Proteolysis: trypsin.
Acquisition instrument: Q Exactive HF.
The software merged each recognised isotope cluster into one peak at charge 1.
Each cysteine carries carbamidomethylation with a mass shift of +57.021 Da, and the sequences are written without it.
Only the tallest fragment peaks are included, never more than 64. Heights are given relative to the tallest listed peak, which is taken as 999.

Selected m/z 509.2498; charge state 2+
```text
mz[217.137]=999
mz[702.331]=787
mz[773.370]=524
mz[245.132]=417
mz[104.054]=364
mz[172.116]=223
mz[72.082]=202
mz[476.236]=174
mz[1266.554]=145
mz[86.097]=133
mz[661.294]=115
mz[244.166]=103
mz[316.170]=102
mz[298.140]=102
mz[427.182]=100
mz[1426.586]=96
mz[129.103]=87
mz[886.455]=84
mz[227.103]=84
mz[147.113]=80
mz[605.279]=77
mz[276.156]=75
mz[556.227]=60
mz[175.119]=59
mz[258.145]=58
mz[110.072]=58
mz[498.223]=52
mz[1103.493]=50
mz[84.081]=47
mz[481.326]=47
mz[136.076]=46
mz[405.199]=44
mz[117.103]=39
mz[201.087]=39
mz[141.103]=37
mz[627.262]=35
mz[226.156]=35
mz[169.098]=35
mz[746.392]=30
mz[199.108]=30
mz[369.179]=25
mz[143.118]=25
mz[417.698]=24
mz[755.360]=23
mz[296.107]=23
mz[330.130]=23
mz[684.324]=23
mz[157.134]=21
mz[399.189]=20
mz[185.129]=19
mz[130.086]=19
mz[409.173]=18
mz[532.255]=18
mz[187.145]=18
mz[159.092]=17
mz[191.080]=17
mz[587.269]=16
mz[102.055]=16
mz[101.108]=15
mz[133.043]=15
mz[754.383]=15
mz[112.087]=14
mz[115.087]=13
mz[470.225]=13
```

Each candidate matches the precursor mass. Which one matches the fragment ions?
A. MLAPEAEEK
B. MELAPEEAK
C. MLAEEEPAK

A, which is MLAPEAEEK. Match counts for b and y ions: 10 for A, 3 for B and 6 for C.

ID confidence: 99%
Fragment assignments: 84.081 Imm-K-NH3 | 86.097 Imm-L/I | 101.108 Imm-K | 102.055 Imm-E | 104.054 Imm-M | 129.103 y1-H2O | 130.086 y1-NH3 | 141.103 internal AP-CO | 147.113 y1 | 157.134 internal LA-CO | 169.098 internal AP | 185.129 internal LA | 199.108 internal PE-CO | 201.087 internal EA | 217.137 a2 | 227.103 internal PE | 245.132 b2 | 258.145 y2-H2O | 276.156 y2 | 298.140 internal APE | 316.170 b3 | 330.130 internal EAE | 369.179 internal APEA | 405.199 y3 | 427.182 internal PEAE | 476.236 y4 | 556.227 internal PEAEE | 587.269 y5-H2O | 605.279 y5 | 684.324 y6-H2O | 702.331 y6 | 755.360 y7-H2O | 773.370 y7 | 886.455 y8